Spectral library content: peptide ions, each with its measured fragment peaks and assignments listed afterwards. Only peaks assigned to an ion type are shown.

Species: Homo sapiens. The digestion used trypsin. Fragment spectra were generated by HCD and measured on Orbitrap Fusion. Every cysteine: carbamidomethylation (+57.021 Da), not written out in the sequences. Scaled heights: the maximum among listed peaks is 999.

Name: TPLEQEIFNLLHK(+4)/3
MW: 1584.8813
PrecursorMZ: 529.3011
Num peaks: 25
120.081 772 imm. F
171.113 205 a2
199.107 108 b2
251.150 132 int. LH
258.107 105 int. EQ
262.118 99 int. FN
270.185 175 y2-18
288.196 478 y2
340.186 174 int. PLE
375.200 105 int. IFN
401.283 258 y3
441.236 185 b4
468.245 162 int. PLEQ
500.234 110 int. LEQE
514.364 224 y4
564.827 97 y9-17^2
569.289 465 b5
628.413 536 y5
680.328 233 b6-18
681.320 97 b6-17
698.336 999 b6
758.442 166 y6-17
775.479 850 y6
811.415 219 b7
888.546 121 y7
Match confidence: confident, 99%

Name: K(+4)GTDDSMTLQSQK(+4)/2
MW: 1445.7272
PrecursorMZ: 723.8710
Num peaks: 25
133.127 965 y1-18
151.137 284 y1
190.148 292 b2
262.170 360 y2-17
279.195 291 y2
366.228 778 y3
406.220 280 b4
494.290 310 y4
521.247 361 b5
607.373 323 y5
708.418 493 y6
714.866 928 precursor-18^2
715.363 972 precursor-17^2
822.362 417 b8-18
840.371 501 b8
926.494 569 y8
935.440 365 b9-18
953.465 746 b9
1041.519 305 y9
1081.514 460 b10
1156.539 343 y10
1257.590 307 y11
1296.606 332 b12
1297.588 344 y12-17
1314.610 999 y12
Match confidence: confident, 99%

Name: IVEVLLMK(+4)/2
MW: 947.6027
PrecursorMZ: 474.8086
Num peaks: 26
133.127 57 y1-18
134.111 47 y1-17
151.138 75 y1
185.165 999 a2
199.181 36 int. LL-28
201.124 99 int. VE-28
211.108 32 int. VE-18
213.160 239 b2
227.175 49 int. LL
229.118 268 int. VE
264.168 34 y2-18
282.178 311 y2
324.192 118 b3-18
326.244 66 int. VLL
328.187 141 int. VEV
342.202 545 b3
395.262 278 y3
413.274 30 a4
441.271 158 b4
455.285 219 int. EVLL
508.346 216 y4
554.356 61 b5
607.415 228 y5
718.449 147 y6-18
736.458 893 y6
835.526 427 y7
Match confidence: confident, 99%